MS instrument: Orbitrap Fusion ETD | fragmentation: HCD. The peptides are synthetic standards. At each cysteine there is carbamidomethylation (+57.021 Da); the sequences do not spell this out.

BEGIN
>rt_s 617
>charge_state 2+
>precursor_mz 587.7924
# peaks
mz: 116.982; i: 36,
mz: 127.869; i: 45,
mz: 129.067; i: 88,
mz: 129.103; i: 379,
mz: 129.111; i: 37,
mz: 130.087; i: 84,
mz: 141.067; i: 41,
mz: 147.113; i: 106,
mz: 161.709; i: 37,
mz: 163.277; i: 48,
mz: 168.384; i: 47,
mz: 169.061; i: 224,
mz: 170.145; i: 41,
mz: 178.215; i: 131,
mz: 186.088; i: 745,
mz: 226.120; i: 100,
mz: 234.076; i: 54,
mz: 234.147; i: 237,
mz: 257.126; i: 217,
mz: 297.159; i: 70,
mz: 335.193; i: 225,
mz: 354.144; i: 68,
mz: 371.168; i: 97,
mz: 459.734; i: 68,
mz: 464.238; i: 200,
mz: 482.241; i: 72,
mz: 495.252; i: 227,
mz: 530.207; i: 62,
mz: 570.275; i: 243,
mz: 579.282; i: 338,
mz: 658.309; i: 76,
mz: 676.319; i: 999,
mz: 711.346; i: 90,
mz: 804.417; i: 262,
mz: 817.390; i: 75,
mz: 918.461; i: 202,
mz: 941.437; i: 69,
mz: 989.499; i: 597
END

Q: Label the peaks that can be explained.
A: 147.113 = y(1) +K, 234.147 = y(2) +S, 335.193 = y(3) +T, 464.238 = y(4) +E, 676.319 = y(6) +PD, 804.417 = y(7) +K, 918.461 = y(8) +N, 459.734 = y(8) 2+, 989.499 = y(9) +A, 495.252 = y(9) 2+, 186.088 = b(2) +GQ, 257.126 = b(3) +A, 371.168 = b(4) +N, 711.346 = b(7) +KPD, 941.437 = b(9) +ET, 129.103 = y(1)-H2O, 130.087 = y(1)-NH3, 658.309 = y(6)-H2O, 169.061 = b(2)-NH3, 354.144 = b(4)-NH3, 482.241 = b(5)-NH3, 530.207 = PDETS internal

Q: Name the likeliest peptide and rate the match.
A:
1. GQANKPDETSK: 0.99

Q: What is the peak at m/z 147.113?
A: The annotation at m/z 147.113 is y(1), which stands for the last residue (K), charge 1+.

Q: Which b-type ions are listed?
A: b2, b3, b4, b7 and b9.

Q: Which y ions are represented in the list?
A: y1, y2, y3, y4, y6, y7, y8 and y9.